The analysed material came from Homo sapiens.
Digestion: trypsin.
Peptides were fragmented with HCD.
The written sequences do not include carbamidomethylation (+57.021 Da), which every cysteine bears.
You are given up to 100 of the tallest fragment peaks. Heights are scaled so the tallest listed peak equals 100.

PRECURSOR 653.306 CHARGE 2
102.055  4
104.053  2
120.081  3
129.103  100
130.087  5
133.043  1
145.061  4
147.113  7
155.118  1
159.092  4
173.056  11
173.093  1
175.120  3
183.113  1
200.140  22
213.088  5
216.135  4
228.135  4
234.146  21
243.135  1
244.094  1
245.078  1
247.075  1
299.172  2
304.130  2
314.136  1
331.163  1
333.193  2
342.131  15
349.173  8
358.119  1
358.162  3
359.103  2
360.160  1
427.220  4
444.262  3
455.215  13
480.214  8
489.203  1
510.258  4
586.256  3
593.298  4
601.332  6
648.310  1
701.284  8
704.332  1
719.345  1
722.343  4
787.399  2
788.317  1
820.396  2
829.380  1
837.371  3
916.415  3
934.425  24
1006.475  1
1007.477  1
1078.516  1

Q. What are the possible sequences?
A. [+43.0058]-EAKPDELMDSK (confidence 99%)

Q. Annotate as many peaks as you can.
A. immonium E at 102.055; immonium M at 104.053; y1-H2O at 129.103; y1-NH3 at 130.087; a1 at 145.061; y1 at 147.113; b1 at 173.056; y2-H2O at 216.135; y2 at 234.146; b2 at 244.094; y3-H2O at 331.163; int. PDE at 342.131; y3 at 349.173; int. DEL at 358.162; int. LMD at 360.160; int. PDEL at 455.215; y4 at 480.214; int. DELM at 489.203; int. PDELM at 586.256; y5 at 593.298; int. PDELMD at 701.284; y6-H2O at 704.332; y6 at 722.343; y7 at 837.371; y8-H2O at 916.415; y8 at 934.425

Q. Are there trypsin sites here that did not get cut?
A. Count: 0.

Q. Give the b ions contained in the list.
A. b1 and b2.

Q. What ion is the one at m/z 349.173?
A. The ion y3 accounts for m/z 349.173: the last 3 residues (DSK), charge 1+.